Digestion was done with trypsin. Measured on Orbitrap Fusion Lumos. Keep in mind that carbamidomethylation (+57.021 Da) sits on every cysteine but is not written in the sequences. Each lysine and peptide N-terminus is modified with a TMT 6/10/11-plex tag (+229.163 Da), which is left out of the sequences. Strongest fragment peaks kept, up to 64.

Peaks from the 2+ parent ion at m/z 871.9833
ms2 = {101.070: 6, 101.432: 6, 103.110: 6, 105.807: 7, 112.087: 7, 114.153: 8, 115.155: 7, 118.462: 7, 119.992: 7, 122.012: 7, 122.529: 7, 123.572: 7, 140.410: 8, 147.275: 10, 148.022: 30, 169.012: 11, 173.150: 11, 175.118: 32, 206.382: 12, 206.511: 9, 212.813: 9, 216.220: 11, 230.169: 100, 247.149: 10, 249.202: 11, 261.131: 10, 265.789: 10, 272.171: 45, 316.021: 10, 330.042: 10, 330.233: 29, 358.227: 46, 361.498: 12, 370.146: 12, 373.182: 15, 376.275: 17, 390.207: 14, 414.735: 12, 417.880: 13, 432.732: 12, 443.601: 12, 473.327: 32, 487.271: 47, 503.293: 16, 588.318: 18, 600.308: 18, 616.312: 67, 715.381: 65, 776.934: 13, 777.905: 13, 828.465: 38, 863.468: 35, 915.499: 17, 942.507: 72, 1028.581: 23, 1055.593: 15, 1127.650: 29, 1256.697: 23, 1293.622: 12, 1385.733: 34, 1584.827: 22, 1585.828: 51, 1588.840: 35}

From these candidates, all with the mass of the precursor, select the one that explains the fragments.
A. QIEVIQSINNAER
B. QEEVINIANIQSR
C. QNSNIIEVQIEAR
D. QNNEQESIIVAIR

B fits best. Totals of matched b and y ions: 3 for A, 15 for B, 3 for C and 3 for D.

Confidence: 0.99
Ion assignments: 175.118 y1 | 390.207 y3 | 503.293 y4 | 915.499 y8 | 1028.581 y9 | 1127.650 y10 | 1256.697 y11 | 1385.733 y12 | 358.227 b1 | 487.271 b2 | 616.312 b3 | 715.381 b4 | 828.465 b5 | 942.507 b6 | 1055.593 b7 | 373.182 y3-NH3 | 600.308 y5-NH3 | 330.233 a1 | 588.318 a3 | 863.468 p-NH3^2 | 101.070 Q immonium | 112.087 R-NH3 immonium | 230.169 whole tag